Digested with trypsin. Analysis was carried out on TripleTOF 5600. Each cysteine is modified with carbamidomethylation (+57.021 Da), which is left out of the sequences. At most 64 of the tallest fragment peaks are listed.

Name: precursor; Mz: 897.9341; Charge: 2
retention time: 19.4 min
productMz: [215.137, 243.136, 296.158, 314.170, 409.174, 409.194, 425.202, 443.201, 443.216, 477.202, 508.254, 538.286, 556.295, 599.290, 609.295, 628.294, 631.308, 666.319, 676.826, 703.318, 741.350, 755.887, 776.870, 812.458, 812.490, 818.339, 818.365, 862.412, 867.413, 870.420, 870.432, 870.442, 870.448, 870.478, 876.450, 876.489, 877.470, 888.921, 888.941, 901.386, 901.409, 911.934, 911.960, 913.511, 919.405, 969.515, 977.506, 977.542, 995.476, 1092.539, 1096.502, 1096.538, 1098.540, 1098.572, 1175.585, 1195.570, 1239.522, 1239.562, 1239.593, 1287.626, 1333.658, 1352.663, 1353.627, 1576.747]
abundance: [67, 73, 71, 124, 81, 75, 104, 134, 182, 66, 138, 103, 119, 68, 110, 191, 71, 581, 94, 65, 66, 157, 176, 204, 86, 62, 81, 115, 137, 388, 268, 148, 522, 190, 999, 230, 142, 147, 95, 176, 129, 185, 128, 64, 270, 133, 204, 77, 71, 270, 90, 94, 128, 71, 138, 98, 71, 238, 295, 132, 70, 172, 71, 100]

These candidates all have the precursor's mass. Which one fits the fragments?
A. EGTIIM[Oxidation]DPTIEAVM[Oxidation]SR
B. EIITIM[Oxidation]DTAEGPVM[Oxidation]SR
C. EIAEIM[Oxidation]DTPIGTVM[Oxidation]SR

The answer is C, EIAEIM[Oxidation]DTPIGTVM[Oxidation]SR.

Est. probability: 99%
What each peak is: 215.137 a(2) | 243.136 b(2) | 296.158 b(3)-H2O | 314.170 b(3) | 409.194 y(3) | 425.202 b(4)-H2O | 443.216 b(4) | 477.202 internal IM[Oxidation]DT | 508.254 y(4) | 538.286 b(5)-H2O | 556.295 b(5) | 609.295 y(5) | 666.319 y(6) | 676.826 y(12)++ | 703.318 b(6) | 741.350 y(13)++ | 776.870 y(14)++ | 812.458 y(8)-CH4SO | 818.365 b(7) | 876.450 y(8) | 888.921 precursor-H2O++ | 901.386 b(8)-H2O | 913.511 y(9)-CH4SO | 919.405 b(8) | 977.506 y(9) | 1092.539 y(10) | 1175.585 y(11)-CH4SO | 1239.562 y(11) | 1287.626 b(12) | 1352.663 y(12)